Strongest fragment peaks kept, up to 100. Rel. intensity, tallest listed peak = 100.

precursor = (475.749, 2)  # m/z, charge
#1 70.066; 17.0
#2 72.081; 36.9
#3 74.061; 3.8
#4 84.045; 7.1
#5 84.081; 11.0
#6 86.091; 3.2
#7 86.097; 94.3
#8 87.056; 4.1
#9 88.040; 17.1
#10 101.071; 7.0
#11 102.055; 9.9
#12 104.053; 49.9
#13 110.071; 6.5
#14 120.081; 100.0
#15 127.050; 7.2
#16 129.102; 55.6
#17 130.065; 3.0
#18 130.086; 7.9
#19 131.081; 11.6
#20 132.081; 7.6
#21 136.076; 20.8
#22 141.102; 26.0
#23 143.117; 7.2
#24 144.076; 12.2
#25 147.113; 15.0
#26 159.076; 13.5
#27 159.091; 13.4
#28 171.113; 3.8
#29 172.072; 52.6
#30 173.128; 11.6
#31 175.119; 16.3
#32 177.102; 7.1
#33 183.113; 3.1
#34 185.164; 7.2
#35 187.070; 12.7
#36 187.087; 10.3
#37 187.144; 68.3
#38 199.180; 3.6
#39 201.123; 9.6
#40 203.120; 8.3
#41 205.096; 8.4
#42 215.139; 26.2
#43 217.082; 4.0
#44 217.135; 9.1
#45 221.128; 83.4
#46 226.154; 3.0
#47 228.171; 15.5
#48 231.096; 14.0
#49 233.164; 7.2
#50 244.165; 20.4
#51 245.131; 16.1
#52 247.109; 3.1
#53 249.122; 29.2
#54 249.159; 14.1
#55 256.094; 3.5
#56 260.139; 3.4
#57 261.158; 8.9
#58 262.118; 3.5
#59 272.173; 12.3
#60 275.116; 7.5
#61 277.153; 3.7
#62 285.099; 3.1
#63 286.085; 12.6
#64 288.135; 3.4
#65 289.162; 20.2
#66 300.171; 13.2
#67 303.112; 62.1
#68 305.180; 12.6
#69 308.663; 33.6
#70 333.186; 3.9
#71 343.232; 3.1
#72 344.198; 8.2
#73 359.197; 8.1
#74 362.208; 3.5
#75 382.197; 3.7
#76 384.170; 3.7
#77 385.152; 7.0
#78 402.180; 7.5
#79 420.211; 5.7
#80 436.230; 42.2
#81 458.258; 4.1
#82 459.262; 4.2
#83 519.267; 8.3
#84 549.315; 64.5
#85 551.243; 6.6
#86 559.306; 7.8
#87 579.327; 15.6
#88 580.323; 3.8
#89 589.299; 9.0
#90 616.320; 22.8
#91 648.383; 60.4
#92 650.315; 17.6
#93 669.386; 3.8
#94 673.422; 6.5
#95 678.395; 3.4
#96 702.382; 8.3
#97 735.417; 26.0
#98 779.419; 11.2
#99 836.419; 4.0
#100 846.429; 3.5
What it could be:
- NGMVLFGGR, probability 99%
Mods: none
Elemental formula: C41H67N13O11S
Explained intensity: 44%
Cleavages seen: 6 of 8
Organism: Psylliodes chrysocephalus
Measured neutral mass: 949.483 Da
Residues whose order the peaks leave open: N1-G2
Fragment annotation: y(1)+ = 175.119; y(3)+ = 289.162; y(4)+ = 436.230; y(5)+ = 549.315; y(6)+ = 648.383; y(7)+ = 779.419; b(2)+ = 172.072; b(3)+ = 303.112; b(4)+ = 402.180; b(3)-H2O+ = 285.099; b(3)-NH3+ = 286.085; b(4)-H2O+ = 384.170; b(4)-NH3+ = 385.152; a(1)+ = 87.056; a(2)+ = 144.076; a(3)+ = 275.116; FG-CO internal = 177.102; FG internal = 205.096; LF-CO internal = 233.164; LF internal = 261.158; FGG internal = 262.118; GMV internal = 288.135; MVL internal = 344.198; imm V = 72.081; imm L/I = 86.097; imm M = 104.053; imm F = 120.081

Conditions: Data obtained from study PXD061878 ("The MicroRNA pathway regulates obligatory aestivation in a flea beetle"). The sample material stems from Psylliodes chrysocephalus. Digestion: trypsin. Instrument: Q Exactive, HCD.